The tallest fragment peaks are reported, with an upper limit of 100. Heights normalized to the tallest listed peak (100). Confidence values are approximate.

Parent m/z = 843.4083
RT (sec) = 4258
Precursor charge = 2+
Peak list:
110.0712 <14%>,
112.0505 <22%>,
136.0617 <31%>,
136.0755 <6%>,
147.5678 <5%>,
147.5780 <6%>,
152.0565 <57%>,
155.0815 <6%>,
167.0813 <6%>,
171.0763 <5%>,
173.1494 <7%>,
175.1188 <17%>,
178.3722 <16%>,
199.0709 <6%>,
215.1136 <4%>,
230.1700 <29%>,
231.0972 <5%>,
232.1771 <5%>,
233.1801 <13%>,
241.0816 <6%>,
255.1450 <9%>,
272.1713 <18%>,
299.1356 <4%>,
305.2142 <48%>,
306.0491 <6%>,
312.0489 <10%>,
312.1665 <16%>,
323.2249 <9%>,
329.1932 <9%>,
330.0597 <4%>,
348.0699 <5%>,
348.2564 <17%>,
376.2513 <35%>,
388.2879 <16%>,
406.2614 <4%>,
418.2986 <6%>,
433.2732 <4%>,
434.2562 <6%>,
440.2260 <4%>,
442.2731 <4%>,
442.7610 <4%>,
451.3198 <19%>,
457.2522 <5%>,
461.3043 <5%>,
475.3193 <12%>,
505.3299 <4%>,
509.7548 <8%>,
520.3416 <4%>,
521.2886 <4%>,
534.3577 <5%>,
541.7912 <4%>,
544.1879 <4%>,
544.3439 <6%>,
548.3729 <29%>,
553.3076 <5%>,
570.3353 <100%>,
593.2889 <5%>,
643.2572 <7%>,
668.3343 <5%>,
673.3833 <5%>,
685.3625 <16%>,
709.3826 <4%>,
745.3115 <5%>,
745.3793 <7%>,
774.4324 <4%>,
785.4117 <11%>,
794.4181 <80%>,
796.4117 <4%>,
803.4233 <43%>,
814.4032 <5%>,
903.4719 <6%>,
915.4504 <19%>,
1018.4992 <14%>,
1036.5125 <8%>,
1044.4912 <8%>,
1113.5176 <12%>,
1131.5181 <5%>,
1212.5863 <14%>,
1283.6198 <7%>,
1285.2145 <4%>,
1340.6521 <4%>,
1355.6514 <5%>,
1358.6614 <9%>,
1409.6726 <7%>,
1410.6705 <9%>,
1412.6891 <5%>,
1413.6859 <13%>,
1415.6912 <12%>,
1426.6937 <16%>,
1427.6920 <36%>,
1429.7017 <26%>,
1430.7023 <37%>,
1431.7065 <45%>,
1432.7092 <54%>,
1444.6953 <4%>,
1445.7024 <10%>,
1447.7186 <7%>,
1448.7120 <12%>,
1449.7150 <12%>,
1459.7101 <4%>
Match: (tmtpro)-AVS(ph)ETEDLQGPR - 99%
Modified residues: a TMTpro tag on the N-terminus and phosphorylation on S3; Calculated monoisotopic mass: 1684.7994 Da; Precursor mass error: +1.6 ppm; Explained intensity: 36%; Backbone bonds with an ion: 11 of 11; Protein: AN1-type zinc finger protein 6 (Zfand6, Q9DCH6); Organism: Mus musculus
Marked peaks:
ion	m/z
y1	175.1188
y2	272.1713
y3	329.1932
y4	457.2522
y5	570.3353
y6	685.3625
y7	814.4032
y8	915.4504
y9	1044.4912
b1	376.2513
b2	475.3193
y2-17	255.1450
y3-17	312.1665
y4-17	440.2260
y5-17	553.3076
y6-17	668.3343
y10-98	1113.5176
y11-98	1212.5863
b3-98	544.3439
b4-98	673.3833
b5-98	774.4324
b6-98	903.4719
b7-98	1018.4992
a1	348.2564
precursor-98^2	794.4181
tag ion	305.2142

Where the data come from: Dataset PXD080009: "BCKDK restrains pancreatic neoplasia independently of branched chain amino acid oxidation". The origin of the sample is Mus musculus. Sample details: material: pancreas tissue; extract: phosphopeptide enrichment (Fe-NTA). The proteins had been digested by trypsin. The instrument in this experiment was Orbitrap Fusion Lumos; ions were fragmented by HCD.